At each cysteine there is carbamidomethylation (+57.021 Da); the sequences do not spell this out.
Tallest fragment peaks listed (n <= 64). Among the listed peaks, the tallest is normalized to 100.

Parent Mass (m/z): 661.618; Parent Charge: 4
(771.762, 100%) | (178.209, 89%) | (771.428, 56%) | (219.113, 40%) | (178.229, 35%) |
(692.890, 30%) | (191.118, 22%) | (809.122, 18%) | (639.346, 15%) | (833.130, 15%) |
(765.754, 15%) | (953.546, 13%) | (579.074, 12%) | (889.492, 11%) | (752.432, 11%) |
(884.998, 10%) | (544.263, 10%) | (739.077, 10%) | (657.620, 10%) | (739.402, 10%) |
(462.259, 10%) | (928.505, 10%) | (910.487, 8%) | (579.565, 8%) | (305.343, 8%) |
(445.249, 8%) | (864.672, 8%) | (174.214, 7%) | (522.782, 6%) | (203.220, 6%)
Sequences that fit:
- FALPTAHHTLGLPVGK(gg)HIYLSTR [strong, 90%]
Modified residues: a diglycine remnant of ubiquitin on K16; Molecular formula: C122H191N35O31; Calculated monoisotopic mass: 2642.4445 Da; Explained intensity: 58%; Source protein: NADH-cytochrome b5 reductase 1 (CYB5R1, Q9UHQ9); Organism: Homo sapiens; Measured neutral mass: 2642.443 Da; Order not fixed by the main ion series: F1-A2, T5-H7, H8-L12, P13-K16, Y19-R23
Matched peaks: a2 = 191.118, b2 = 219.113, y7++ = 445.249, y11+++ = 462.259, int. PTAHH = 544.263, y5 = 639.346, y11++ = 692.890, y19+++ = 739.077, y6 = 752.432, y20+++ = 771.428, y20+++ iso1 = 771.762, y21+++ = 809.122, y7 = 889.492, y16++ = 953.546

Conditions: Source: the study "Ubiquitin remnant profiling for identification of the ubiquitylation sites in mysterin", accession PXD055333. The sample under study is from Homo sapiens. Conditions of this sample: strain: HEK293T; material: cells; genotype: mysterin RING finger mutant (H4014N) overexpression; extract: K-ε-GG ubiquitin remnant peptide enrichment. Digestion was done with trypsin. Acquisition: HCD on Orbitrap Fusion Lumos.